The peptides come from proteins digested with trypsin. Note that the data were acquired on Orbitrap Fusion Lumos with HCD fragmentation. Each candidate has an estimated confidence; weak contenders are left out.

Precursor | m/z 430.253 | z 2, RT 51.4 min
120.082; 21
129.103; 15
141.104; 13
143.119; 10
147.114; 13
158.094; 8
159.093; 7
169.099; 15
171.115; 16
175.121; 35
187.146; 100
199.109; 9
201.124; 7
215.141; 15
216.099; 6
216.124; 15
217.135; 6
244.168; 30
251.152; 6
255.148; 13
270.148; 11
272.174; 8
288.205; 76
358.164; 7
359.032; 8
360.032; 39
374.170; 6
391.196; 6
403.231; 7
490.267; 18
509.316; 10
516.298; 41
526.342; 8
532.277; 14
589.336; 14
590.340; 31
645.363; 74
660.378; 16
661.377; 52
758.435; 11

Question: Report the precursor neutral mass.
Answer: 858.491 Da, obtained as 2 × (m/z − 1.00728).

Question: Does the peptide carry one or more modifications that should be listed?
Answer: Modifications to report: none.

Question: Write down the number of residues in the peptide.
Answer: 7 residues in total.

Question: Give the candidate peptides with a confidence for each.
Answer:
* TILEDIR (prob. 0.99)

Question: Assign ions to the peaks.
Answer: 175.121 [y1]; 288.205 [y2]; 403.231 [y3]; 532.277 [y4]; 645.363 [y5]; 215.141 [b2]; 158.094 [y1-NH3]; 187.146 [a2]; 358.164 [LED internal]